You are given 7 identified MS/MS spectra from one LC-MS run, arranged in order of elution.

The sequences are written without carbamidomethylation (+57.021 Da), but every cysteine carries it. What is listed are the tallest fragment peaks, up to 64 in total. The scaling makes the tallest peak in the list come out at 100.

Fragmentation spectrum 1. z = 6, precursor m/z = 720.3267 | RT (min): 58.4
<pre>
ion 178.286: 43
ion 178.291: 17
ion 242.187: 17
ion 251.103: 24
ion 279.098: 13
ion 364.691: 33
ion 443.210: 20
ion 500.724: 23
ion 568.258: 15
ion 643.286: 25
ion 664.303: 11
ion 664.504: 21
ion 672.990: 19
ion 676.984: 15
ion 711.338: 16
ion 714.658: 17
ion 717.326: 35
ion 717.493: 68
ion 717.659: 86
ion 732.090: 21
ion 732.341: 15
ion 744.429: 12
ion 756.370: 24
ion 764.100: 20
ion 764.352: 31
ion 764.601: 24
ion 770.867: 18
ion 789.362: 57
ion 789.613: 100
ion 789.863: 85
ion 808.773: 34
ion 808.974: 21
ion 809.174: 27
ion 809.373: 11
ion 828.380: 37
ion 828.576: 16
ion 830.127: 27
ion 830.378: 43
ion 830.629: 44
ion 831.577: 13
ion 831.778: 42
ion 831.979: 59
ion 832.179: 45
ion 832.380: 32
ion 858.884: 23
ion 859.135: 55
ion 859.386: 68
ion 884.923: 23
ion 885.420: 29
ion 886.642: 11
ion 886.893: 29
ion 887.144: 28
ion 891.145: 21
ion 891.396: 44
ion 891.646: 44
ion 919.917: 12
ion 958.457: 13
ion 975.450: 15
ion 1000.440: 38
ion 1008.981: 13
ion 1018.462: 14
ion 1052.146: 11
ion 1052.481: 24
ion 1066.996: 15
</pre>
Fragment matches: y13++ 770.87, y14++ +D 828.38, y15++ +I 884.92, y16++ +F 958.46, y17++ +T 1008.98, y17+++ 672.99, y18+++ +D 711.34, y24+++ 975.45, y25+++ +E 1018.46, y26+++ +T 1052.15, b2+ +YD 279.10, b5+ +NHL 643.29, b6+ +L 756.37, b7+ +E 885.42, b7++ 443.21, b8+ +D 1000.44, b8++ 500.72, a2+ 251.10, precursor-H2O^6 717.33, precursor-NH3^6 717.49, precursor-NH3^6 13C 717.66, y26+++ 13C 1052.48
Match: YDNHLLEDYTEEEFKQMDTFIDHDRDMTFSYAAVK
Confidence: 0.90
Alternatives: none
Calculated mass: 4315.8991 Da
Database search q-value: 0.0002
Protein match: Ribonucleoside-diphosphate reductase 1 subunit alpha (nrdA, P00452)
Position in protein: 115-149
Species: Escherichia coli

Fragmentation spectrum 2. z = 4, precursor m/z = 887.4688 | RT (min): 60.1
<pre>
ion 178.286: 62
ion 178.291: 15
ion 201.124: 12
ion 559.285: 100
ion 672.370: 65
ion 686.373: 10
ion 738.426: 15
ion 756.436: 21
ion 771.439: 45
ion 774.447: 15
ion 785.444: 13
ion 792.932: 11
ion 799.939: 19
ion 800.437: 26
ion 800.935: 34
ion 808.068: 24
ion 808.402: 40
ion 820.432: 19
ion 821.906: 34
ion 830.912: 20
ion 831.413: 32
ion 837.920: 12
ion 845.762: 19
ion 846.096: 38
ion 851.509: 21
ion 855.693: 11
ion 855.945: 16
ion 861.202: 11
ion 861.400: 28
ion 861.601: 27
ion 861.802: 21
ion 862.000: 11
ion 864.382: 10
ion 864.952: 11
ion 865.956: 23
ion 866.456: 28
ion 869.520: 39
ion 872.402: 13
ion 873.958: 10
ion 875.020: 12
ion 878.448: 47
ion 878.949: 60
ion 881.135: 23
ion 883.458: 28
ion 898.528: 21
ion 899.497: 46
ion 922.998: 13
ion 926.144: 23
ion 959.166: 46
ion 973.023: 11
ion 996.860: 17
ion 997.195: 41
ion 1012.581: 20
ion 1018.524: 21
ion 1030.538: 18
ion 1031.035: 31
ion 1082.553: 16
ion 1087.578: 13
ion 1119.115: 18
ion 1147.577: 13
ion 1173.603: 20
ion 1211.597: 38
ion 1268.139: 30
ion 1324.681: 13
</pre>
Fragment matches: y5+ 559.29, y6+ +L 672.37, y7+ +V 771.44, y8+ +Q 899.50, y9+ +L 1012.58, b18++ 1018.52, b19++ +Q 1082.55, b21++ +EE 1211.60, b21+++ 808.07, b22++ +L 1268.14, b22+++ 845.76, b23++ +L 1324.68, b23+++ 883.46, b24+++ +Q 926.14, b25+++ +V 959.17, b26+++ +L 996.86, b21+++ 13C 808.40, b22+++ 13C 846.10, b26+++ 13C 997.20
Match: MKEPPDTVVLGCTHFPLLQEELLQVLPEGTR
Confidence: 0.90
Alternatives: none
Calculated mass: 3545.8262 Da
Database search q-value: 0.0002
Protein match: Glutamate racemase (murI, P63633)
Position in protein: 193-223
Species: Escherichia coli

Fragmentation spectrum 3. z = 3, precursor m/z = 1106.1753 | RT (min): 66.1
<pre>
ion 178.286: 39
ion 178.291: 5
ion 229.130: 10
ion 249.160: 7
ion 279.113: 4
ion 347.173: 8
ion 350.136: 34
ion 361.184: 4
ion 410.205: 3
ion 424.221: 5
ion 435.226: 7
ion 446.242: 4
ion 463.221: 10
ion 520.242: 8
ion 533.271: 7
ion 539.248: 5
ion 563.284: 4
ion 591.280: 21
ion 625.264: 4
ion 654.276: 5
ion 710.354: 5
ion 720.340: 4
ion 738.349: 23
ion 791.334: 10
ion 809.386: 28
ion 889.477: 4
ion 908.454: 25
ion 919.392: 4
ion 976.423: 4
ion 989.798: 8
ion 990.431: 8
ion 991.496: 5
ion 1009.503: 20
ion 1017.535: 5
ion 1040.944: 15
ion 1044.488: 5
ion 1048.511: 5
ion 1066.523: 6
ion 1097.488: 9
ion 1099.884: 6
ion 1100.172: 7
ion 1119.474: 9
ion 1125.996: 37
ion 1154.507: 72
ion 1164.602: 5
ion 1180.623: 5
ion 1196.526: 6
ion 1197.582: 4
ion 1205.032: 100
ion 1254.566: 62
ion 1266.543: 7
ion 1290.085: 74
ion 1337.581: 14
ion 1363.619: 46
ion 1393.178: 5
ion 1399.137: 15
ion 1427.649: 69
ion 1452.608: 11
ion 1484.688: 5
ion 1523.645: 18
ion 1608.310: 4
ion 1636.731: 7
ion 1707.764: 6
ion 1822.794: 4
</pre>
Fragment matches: y3+ +YNK 424.22, y4+ +D 539.25, y5+ +D 654.28, y6+ +H 791.33, y7+ +Q 919.39, y8+ +A 990.43, y9+ +E 1119.47, y10+ +F 1266.54, y11+ +A 1337.58, y12+ +D 1452.61, y13+ +A 1523.65, y14+ +L 1636.73, y15+ +A 1707.76, y16+ +D 1822.79, y17++ +E 976.42, y18++ +E 1040.94, y19++ +L 1097.49, y20++ +G 1126.00, y21++ +G 1154.51, y22++ +T 1205.03, y23++ +V 1254.57, y24++ +A 1290.09, y25++ +F 1363.62, y26++ +A 1399.14, y27++ +G 1427.65, y28+++ +I 989.80, b3+ +ADY 350.14, b4+ +I 463.22, b5+ +G 520.24, b6+ +A 591.28, b7+ +F 738.35, b8+ +A 809.39, b9+ +V 908.45, b10+ +T 1009.50, b11+ +G 1066.52, y10-NH3++ 625.26, y22-NH3++ 1196.53, b7-H2O+ 720.34, b10-H2O+ 991.50, b11-H2O+ 1048.51, a4+ 435.23, a6+ 563.28, a7+ 710.35, precursor-H2O+++ 1100.17, internal GAFA 347.17
Match: ADYIGAFAVTGGLEEDALADAFEAQHDDYNK
Confidence: 0.99
Alternatives: none
Calculated mass: 3315.4844 Da
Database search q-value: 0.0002
Protein match: Methionine synthase (metH, P13009)
Position in protein: 1055-1085
Species: Escherichia coli

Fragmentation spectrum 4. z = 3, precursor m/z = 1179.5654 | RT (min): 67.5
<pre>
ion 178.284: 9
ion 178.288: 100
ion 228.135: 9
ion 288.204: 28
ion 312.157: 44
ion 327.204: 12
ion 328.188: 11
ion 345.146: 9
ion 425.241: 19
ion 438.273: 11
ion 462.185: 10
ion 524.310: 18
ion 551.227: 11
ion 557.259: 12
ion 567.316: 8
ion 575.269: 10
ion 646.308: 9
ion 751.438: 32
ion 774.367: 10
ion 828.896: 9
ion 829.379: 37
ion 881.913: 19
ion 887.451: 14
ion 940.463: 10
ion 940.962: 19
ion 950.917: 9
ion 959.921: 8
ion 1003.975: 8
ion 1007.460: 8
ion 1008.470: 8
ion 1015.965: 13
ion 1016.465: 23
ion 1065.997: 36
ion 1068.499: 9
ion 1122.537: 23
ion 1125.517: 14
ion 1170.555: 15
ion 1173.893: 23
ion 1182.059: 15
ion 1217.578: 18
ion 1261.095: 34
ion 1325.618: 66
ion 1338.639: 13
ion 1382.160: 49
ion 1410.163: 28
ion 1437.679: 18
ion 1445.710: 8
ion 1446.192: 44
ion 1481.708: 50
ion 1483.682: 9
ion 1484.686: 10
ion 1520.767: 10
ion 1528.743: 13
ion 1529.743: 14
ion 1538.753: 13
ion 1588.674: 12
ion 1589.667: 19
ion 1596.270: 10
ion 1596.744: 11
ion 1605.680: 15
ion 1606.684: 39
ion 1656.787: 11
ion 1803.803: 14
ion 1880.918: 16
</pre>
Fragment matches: y2+ +IR 288.20, y15++ 881.91, y17++ +MI 1003.98, y18++ +E 1068.50, y19++ +N 1125.52, y20++ +L 1182.06, y21++ +A 1217.58, y22++ +S 1261.10, y23++ +E 1325.62, y24++ +I 1382.16, y25++ +Q 1446.19, y26++ +A 1481.71, b5+ 462.19, b6+ +L 575.27, b7+ +A 646.31, b8+ +Q 774.37, b9+ +I 887.45, y25-NH3++ 1437.68, y27-NH3++ 1529.74, b6-H2O+ 557.26, precursor-NH3+++ 1173.89
Match: ATSSDLAQIESALNEMIANNQDREAFNEADIR
Confidence: 0.90
Alternatives: none
Calculated mass: 3535.6485 Da
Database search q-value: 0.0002
Protein match: Galactonate operon transcriptional repressor (dgoR, P31460)
Position in protein: 117-148
Species: Escherichia coli

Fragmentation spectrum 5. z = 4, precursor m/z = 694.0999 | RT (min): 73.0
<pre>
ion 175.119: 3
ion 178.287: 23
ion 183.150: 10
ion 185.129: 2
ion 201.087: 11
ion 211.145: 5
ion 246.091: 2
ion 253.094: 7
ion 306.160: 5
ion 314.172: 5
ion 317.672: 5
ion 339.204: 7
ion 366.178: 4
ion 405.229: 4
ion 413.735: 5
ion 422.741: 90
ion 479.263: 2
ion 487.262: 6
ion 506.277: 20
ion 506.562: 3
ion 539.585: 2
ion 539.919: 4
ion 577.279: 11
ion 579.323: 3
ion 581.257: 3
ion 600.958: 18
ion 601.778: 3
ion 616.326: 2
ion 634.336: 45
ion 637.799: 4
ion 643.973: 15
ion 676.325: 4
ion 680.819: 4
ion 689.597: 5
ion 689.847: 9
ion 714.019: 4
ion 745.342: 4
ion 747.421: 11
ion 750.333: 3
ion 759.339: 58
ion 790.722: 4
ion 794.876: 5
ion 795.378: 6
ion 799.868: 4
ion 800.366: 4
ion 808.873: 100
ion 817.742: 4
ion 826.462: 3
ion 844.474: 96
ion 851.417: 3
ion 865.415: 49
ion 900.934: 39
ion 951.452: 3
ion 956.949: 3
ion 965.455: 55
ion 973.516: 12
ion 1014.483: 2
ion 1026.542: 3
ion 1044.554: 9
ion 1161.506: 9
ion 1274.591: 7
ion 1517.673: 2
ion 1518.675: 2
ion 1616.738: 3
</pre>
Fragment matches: y1+ +R 175.12, y2+ +M 306.16, y3+ +V 405.23, y4+ +T 506.28, y5+ +Q 634.34, y5++ 317.67, y6+ +I 747.42, y7+ +P 844.47, y7++ 422.74, y8+ +E 973.52, y8++ 487.26, y9+ +A 1044.55, y10++ +L 579.32, b2+ +DH 253.09, b3+ +L 366.18, b4+ +L 479.26, b8+ 951.45, b10++ +HN 601.78, b12+ +WE 1517.67, b12++ 759.34, b12+++ 506.56, b13+ +V 1616.74, b13++ 808.87, b13+++ 539.59, b14++ +L 865.42, b14+++ 577.28, b15++ +A 900.93, b15+++ 600.96, b16++ +E 965.46, b16+++ 643.97, b17+++ +P 676.33, b18+++ +I 714.02, y5-H2O+ 616.33, y7-H2O+ 826.46, y7-H2O++ 413.74, y9-H2O+ 1026.54, b12-H2O++ 750.33, b13-H2O++ 799.87, b13-NH3++ 800.37, b16-NH3++ 956.95, precursor-H2O++++ 689.60, precursor-NH3++++ 689.85, internal PI-CO 183.15, internal LA 185.13, internal AE 201.09, internal PI 211.15, internal LAE 314.17, internal PIQ 339.20, b13+++ 13C 539.92, b12+ 13C 1518.68
Match: DHLLDELDHNWEVLAEPIQTVMR
Confidence: 0.99
Alternatives: none
Calculated mass: 2772.3541 Da
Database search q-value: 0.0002
Protein match: Adenylosuccinate lyase (purB, P0AB89)
Position in protein: 372-394
Species: Escherichia coli

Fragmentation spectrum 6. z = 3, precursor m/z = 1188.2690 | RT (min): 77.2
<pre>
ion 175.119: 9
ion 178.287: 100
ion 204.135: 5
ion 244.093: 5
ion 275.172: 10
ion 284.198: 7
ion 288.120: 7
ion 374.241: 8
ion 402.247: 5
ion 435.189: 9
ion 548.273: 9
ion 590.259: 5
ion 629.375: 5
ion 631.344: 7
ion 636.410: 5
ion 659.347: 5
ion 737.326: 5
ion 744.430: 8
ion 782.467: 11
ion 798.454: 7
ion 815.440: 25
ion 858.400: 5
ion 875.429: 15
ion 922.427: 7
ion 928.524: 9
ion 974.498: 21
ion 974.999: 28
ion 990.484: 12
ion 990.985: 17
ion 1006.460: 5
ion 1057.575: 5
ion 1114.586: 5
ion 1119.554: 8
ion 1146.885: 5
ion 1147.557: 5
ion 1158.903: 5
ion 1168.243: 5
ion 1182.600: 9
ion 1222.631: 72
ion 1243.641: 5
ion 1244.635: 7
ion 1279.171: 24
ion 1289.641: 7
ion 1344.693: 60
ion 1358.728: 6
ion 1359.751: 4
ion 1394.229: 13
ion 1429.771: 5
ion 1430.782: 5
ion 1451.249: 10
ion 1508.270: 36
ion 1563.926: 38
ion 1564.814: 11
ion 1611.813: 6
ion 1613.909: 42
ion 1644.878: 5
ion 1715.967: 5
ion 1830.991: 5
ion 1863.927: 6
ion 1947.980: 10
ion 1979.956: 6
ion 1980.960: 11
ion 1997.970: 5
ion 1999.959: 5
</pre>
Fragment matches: y12+ 1289.64, y17+ 1863.93, y23++ 1222.63, y25++ +MI 1344.69, y26++ +V 1394.23, y27++ +N 1451.25, y28++ +N 1508.27, y29++ +I 1564.81, b3+ +TAD 288.12, b4+ +F 435.19, b5+ +I 548.27, b8+ +NNV 875.43, b10+ +MI 1119.55, b8-NH3+ 858.40, precursor-NH3+++ 1182.60
Match: TADFINNVMIPDALAIGQFNKPWSEIGTGLSDK
Confidence: 0.90
Alternatives: none
Calculated mass: 3561.7814 Da
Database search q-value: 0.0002
Protein match: Hydrogenase-1 large chain (hyaB, P0ACD8)
Position in protein: 267-299
Species: Escherichia coli

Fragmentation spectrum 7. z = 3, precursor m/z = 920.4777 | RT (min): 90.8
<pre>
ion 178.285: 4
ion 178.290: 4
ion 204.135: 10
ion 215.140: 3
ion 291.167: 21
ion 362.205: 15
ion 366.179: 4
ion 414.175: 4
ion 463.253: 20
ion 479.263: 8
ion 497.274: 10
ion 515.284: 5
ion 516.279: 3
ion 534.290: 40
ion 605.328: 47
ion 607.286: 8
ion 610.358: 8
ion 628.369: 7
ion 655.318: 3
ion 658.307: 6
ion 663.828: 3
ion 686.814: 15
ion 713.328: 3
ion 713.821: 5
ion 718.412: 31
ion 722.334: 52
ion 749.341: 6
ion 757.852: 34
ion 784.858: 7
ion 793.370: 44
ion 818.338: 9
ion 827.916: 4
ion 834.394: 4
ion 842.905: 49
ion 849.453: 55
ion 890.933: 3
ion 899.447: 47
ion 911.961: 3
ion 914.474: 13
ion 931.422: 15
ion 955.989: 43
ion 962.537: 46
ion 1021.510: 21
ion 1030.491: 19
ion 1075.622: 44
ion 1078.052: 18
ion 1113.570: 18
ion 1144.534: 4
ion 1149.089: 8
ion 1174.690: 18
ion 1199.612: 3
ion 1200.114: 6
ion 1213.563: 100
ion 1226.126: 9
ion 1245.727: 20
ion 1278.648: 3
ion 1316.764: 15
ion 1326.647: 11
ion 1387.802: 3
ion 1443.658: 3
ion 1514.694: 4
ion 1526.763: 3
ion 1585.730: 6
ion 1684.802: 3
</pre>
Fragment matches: y2+ +GK 204.14, y3+ +S 291.17, y4+ +A 362.21, y5+ +T 463.25, y6+ +A 534.29, y7+ +A 605.33, y8+ +L 718.41, y9+ +M 849.45, y10+ +L 962.54, y11+ +L 1075.62, y12+ +V 1174.69, y13+ +A 1245.73, y14+ +A 1316.76, y15+ +A 1387.80, b2+ +IT 215.14, b7+ 658.31, b8+ +C 818.34, b9+ +I 931.42, b10+ +V 1030.49, b11+ +N 1144.53, b14+ +NNA 1443.66, b15+ +A 1514.69, b16+ +A 1585.73, b17+ +V 1684.80, y6-H2O+ 516.28, y24-H2O++ 1200.11, precursor-H2O+++ 914.47, internal NNNA 414.18
Match: ITGAEDACIVNNNAAAVLLMLAATASGK
Confidence: 0.99
Alternatives: none
Calculated mass: 2758.3994 Da
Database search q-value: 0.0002
Protein match: L-seryl-tRNA(Sec) selenium transferase (selA, P0A822)
Position in protein: 141-168
Species: Escherichia coli

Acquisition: The sample is from Escherichia coli. Experimental condition: fraction: peptide SEC fraction 6. The digestion used trypsin. Spectra were acquired by HCD fragmentation; the instrument was Orbitrap Fusion Lumos.